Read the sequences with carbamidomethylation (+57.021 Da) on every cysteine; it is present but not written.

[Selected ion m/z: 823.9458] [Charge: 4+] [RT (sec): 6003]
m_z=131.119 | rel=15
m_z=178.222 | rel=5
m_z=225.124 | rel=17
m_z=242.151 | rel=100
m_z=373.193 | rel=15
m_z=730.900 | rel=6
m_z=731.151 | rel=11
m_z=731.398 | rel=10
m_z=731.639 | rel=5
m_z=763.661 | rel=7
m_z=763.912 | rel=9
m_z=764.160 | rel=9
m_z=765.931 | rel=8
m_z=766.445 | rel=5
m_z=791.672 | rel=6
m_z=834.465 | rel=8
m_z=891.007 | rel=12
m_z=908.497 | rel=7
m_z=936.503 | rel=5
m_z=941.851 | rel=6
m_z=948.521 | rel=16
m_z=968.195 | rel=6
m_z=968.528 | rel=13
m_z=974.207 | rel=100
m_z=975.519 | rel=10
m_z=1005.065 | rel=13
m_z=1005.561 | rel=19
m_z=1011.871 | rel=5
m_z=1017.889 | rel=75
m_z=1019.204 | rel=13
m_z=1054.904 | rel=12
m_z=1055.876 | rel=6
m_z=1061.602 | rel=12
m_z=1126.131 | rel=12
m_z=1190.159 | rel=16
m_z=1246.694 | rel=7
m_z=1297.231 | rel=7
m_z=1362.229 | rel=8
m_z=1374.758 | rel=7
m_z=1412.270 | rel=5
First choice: IQMPTETLQELLDLHRPIESEAIEVFLK - high, 99%
Modifications: none
Formula: C148H242N36O46S
Intensity explained: 81%
Source protein: Guanylate-binding protein 2 (Gbp2, Q9Z0E6)
Residues: 341-368
Protein's organism: Mus musculus
Precursor neutral mass: 3291.754 Da
Order taken from the database: I1-Q2, T5-E6, P17-F26, L27-K28
Ions assigned: y12 = 1374.758 | y13++ = 765.931 | y14++ = 834.465 | y15++ = 891.007 | y16++ = 948.521 | y17++ = 1005.065 | y18++ = 1061.602 | y19++ = 1126.131 | y20++ = 1190.159 | y21++ = 1246.694 | y22++ = 1297.231 | y24++ = 1412.270 | y24+++ = 941.851 | y25+++ = 974.207 | y25++++ = 730.900 | y26+++ = 1017.889 | y26++++ = 763.661 | b2 = 242.151 | b3 = 373.193 | b26+++ = 1011.871 | b2-NH3 = 225.124 | y25++++ iso1 = 731.151 | y25++++ iso2 = 731.398 | y26++++ iso1 = 763.912 | y26++++ iso2 = 764.160 | y17++ iso1 = 1005.561

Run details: Species: Mus musculus. The study examines how small extracellular vesicles released by pancreatic beta cells exposed to pro-inflammatory cytokines affect beta-cell function and islet inflammation. Proteomics compared small EVs from cytokine-treated and untreated MIN6 mouse beta cells. Recorded for this sample: strain: MIN6; material: small extracellular vesicles from beta cells; treatment: pro-inflammatory cytokines. The protein sample was treated with trypsin for digestion. The fragmentation method was HCD, and the measurements were made on Orbitrap Fusion Lumos.